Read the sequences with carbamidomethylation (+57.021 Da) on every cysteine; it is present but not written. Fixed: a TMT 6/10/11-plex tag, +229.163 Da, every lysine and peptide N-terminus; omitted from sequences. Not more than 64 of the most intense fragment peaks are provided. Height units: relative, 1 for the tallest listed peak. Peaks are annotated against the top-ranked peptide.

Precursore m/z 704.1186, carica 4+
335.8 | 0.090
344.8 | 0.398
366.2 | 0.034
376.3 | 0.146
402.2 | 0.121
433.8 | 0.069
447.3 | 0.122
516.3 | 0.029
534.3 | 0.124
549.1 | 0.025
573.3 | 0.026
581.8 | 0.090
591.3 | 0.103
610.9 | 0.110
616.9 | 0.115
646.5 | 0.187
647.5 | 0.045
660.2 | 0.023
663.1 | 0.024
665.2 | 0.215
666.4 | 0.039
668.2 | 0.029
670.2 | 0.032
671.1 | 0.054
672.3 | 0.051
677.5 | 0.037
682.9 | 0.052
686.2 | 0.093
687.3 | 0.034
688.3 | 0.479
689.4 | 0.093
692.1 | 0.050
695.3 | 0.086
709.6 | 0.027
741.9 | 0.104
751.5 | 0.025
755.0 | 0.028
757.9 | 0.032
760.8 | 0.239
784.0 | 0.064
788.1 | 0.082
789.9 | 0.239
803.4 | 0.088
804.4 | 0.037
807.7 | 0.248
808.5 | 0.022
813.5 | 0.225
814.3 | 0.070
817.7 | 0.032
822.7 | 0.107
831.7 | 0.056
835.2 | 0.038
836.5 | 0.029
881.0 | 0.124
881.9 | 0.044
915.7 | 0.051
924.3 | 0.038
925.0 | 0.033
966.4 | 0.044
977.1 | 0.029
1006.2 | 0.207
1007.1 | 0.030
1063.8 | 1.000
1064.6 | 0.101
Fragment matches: 376.3 (y1), 447.3 (y2), 534.3 (y3), 591.3 (y4), 688.3 (y5), 344.8 (y5 2+), 803.4 (y6), 402.2 (y6 2+), 751.5 (b4), 433.8 (b5 2+), 646.5 (b9 2+), 695.3 (b10 2+), 788.1 (b11 2+), 881.0 (b13 2+), 616.9 (b14 3+), 1006.2 (b15 2+), 1063.8 (b16 2+), 741.9 (b17 3+), 760.8 (b18 3+), 789.9 (b19 3+), 813.5 (b20 3+), 516.3 (y3-H2O), 573.3 (y4-H2O), 689.4 (y5 isotope), 804.4 (y6 isotope)
Call: DIRHDPSLQPWSVSYDPGSAK
Posterior probability: 99%
Chemical formula: C120[13C]8H195N31[15N]2O38; Precursor error: -3.4 ppm; Share of listed intensity explained: 67%; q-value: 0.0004; Species: Rattus norvegicus

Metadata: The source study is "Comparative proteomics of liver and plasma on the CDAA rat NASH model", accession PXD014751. The sample was prepared from Rattus norvegicus. Sample details: strain: Han Wistar (RjHan:WI); time: 12 weeks on diet; diet: CDAA and CSAA animals mixed in one TMT plex. enzyme=trypsin. The fragmentation method was CID, and the measurements were made on Orbitrap Fusion Lumos. MS2 resolution: low (0.5 m/z tolerance).